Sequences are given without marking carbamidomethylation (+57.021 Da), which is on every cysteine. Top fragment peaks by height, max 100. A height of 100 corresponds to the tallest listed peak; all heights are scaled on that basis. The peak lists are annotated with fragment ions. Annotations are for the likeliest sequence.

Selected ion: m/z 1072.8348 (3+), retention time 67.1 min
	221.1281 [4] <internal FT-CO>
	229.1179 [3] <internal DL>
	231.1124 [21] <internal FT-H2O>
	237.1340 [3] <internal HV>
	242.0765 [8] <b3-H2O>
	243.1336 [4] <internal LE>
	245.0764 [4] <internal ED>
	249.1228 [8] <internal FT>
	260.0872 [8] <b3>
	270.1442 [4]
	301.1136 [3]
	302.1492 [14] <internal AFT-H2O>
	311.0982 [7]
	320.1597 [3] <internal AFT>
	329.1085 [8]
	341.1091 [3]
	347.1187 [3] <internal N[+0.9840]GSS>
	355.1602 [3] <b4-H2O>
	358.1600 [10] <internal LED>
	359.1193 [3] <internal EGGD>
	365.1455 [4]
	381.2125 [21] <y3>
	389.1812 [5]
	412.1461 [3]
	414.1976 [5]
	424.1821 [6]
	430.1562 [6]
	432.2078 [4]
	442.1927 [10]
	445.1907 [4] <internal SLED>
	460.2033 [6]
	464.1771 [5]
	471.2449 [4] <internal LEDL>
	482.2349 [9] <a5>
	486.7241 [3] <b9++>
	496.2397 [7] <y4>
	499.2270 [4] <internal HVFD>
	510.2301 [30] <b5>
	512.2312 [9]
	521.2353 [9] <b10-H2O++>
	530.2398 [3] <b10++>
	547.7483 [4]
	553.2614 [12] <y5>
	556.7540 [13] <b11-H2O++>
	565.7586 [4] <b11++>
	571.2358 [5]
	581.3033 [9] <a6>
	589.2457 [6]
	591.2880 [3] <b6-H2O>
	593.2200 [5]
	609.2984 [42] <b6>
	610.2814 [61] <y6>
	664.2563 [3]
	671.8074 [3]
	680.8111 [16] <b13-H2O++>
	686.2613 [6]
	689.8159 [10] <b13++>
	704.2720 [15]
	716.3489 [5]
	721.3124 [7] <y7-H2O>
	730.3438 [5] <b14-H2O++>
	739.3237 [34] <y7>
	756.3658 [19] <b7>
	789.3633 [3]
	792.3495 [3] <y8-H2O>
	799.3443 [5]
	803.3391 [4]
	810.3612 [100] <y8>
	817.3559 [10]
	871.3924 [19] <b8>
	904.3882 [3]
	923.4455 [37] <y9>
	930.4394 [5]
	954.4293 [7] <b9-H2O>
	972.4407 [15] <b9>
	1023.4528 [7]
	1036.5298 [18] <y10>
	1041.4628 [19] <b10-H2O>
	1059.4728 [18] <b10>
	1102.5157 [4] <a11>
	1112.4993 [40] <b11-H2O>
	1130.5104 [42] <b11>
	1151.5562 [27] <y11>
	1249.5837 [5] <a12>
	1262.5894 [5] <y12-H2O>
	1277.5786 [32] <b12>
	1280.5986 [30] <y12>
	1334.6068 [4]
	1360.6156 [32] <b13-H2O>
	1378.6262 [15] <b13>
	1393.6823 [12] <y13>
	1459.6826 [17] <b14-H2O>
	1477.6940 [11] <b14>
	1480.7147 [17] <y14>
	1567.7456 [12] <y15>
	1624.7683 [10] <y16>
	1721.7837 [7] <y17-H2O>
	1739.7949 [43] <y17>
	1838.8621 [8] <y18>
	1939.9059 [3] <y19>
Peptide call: DGSLHVFDTSAFTVN[+0.9840]GSSLEDLIAEGGDYAK
ID confidence: very high, 99%
Molecular formula: C140H210N34O53
Calculated mass: 3215.4782 Da
Intensity explained: 85%
Backbone bonds with an ion: 25 of 30
Observed mass: 3215.483 Da
Order not shown by the fragments: D1-S3, L4-H5, Y29-K31

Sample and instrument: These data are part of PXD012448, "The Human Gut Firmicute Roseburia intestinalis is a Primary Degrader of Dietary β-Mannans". The analysed material came from Roseburia intestinalis L1-82. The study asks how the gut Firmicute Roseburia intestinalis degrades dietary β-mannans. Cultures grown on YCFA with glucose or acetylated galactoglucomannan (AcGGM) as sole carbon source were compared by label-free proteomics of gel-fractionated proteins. Sample conditions: strain: L1-82; genome: PRJNA30005; medium: YCFA with 0.5% glucose; time: mid-exponential phase. The proteins underwent trypsin digestion. The instrument was Q Exactive, and the fragmentation method was HCD.